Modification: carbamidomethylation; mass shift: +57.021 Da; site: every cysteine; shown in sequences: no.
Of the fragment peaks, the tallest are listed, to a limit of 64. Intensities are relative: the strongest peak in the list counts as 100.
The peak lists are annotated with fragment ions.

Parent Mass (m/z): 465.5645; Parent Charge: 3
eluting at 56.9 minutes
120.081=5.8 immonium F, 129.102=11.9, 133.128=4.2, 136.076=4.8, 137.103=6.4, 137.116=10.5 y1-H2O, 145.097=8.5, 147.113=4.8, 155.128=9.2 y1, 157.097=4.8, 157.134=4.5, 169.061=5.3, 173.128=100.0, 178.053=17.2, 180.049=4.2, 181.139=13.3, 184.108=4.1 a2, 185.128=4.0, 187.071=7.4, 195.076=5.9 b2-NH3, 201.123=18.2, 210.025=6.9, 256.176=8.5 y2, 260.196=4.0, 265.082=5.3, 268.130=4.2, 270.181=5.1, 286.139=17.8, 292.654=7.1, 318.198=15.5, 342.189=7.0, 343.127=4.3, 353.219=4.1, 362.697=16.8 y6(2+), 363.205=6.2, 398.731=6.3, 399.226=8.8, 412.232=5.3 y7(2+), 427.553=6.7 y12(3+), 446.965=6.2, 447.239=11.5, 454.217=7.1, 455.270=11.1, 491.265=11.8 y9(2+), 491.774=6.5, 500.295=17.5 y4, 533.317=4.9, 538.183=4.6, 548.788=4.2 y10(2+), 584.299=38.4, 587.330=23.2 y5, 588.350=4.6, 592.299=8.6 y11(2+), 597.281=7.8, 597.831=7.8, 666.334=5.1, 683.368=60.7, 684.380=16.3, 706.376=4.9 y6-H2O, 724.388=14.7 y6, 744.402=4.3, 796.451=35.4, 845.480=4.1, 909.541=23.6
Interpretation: NPSDSAVHSPFTK(+8.01) [firm, 99%]
Modifications: a heavy SILAC label on K13 | Elemental formula: C54[13C]6H91N15[15N]2O21 | Calculated mass: 1393.6717 Da | Intensity explained: 21% | Bond coverage: 10 of 12 | Protein match: Ubiquitin-associated protein 2-like (UBAP2L, Q14157) | Protein positions: 408-420 | Organism: Homo sapiens | Measured neutral mass: 1393.672 Da | Order taken from the database: S5-A6, P10-F11

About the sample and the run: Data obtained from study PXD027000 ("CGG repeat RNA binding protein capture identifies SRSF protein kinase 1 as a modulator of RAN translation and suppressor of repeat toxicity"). The analysed material came from Homo sapiens. Digestion of the proteins employed trypsin. Instrument: Orbitrap Fusion (fragmentation by HCD).